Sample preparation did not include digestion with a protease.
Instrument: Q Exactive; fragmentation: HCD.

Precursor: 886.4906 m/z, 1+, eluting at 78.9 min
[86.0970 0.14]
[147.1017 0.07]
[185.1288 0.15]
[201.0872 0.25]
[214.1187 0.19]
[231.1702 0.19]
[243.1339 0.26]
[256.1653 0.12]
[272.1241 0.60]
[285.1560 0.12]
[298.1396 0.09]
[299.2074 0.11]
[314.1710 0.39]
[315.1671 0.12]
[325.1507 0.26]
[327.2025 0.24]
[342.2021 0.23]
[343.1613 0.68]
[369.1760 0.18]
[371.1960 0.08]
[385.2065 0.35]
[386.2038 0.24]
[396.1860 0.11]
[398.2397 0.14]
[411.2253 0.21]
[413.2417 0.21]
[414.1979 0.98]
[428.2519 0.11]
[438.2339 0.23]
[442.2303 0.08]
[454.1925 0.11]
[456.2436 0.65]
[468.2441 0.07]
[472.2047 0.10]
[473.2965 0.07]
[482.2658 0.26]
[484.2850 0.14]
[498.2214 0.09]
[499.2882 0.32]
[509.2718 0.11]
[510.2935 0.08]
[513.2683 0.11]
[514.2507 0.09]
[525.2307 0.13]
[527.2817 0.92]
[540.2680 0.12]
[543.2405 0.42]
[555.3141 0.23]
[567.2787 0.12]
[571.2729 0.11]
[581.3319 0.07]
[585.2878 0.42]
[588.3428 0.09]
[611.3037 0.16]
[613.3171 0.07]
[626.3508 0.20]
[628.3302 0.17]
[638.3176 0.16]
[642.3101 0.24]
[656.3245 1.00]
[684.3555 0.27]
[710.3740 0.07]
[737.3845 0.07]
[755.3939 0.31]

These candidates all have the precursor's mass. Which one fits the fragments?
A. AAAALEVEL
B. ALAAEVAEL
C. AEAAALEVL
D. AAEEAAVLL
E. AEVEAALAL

C; AEAAALEVL. Matched ions (b and y): 6 for A, 7 for B, 9 for C, 5 for D and 4 for E.

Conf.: confident
Peaks accounted for:
- y2, 231.1702
- y4, 473.2965
- b2, 201.0872
- b3, 272.1241
- b4, 343.1613
- b5, 414.1979
- b6, 527.2817
- b7, 656.3245
- b8, 755.3939
- y3-H2O, 342.2021
- b4-H2O, 325.1507
- b5-H2O, 396.1860
- b6-H2O, 509.2718
- b7-H2O, 638.3176
- b8-H2O, 737.3845
- a4, 315.1671
- a5, 386.2038
- a6, 499.2882
- a7, 628.3302
- int(AAA), 214.1187
- int(AAL), 256.1653
- int(ALE), 314.1710
- int(AAAL), 327.2025
- int(AALE), 385.2065
- int(ALEV), 413.2417
- imm. L/I, 86.0970